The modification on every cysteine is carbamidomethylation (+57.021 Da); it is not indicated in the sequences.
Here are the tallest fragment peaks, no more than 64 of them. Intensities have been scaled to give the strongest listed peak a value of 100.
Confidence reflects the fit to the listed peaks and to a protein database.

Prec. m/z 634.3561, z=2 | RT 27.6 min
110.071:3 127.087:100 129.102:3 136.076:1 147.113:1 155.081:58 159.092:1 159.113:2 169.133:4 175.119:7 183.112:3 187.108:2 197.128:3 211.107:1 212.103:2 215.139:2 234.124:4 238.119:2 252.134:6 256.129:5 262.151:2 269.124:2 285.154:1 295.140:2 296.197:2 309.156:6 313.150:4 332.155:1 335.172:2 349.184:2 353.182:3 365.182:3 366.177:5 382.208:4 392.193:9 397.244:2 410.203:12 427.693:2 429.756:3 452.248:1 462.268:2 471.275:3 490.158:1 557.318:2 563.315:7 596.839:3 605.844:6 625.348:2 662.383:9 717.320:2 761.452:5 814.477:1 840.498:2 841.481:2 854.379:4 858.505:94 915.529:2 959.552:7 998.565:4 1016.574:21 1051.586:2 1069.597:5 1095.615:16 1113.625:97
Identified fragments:
m/z 175.119: y1
m/z 262.151: y2
m/z 349.184: y3
m/z 462.268: y4
m/z 563.315: y5
m/z 662.383: y6
m/z 761.452: y7
m/z 858.505: y8
m/z 429.756: y8 2+
m/z 959.552: y9
m/z 1016.574: y10
m/z 1113.625: y11
m/z 557.318: y11 2+
m/z 605.844: y12 2+
m/z 155.081: b2
m/z 252.134: b3
m/z 309.156: b4
m/z 410.203: b5
m/z 332.155: y3-NH3
m/z 840.498: y8-H2O
m/z 841.481: y8-NH3
m/z 471.275: y9-H2O 2+
m/z 998.565: y10-H2O
m/z 1095.615: y11-H2O
m/z 596.839: y12-H2O 2+
m/z 234.124: b3-H2O
m/z 392.193: b5-H2O
m/z 127.087: a2
m/z 382.208: a5
m/z 625.348: precursor-H2O 2+
m/z 169.133: internal PV-CO
m/z 197.128: internal PV
m/z 215.139: internal TL
m/z 238.119: internal PGT-H2O
m/z 256.129: internal PGT
m/z 296.197: internal PVV
m/z 353.182: internal PPGT
m/z 397.244: internal TPVV
m/z 452.248: internal PGTPV
Assignment: GPPGTPVVTLSSR
Reliability: high
PTMs: none
Molecular formula: C55H94N16O18
Calculated monoisotopic mass: 1266.6932 Da
Matched intensity: 90%
Bonds covered: 12 of 12
Organism: Homo sapiens
Measured neutral mass: 1266.698 Da

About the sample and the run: The material is from Homo sapiens. Experimental condition: clinical group: histologically normal; time: adult; material: esophagus; extract: basic reversed-phase peptide fractionation; method: basic reversed-phase fractionation, LTQ Orbitrap Velos; fraction: 12. The data were collected using HCD fragmentation.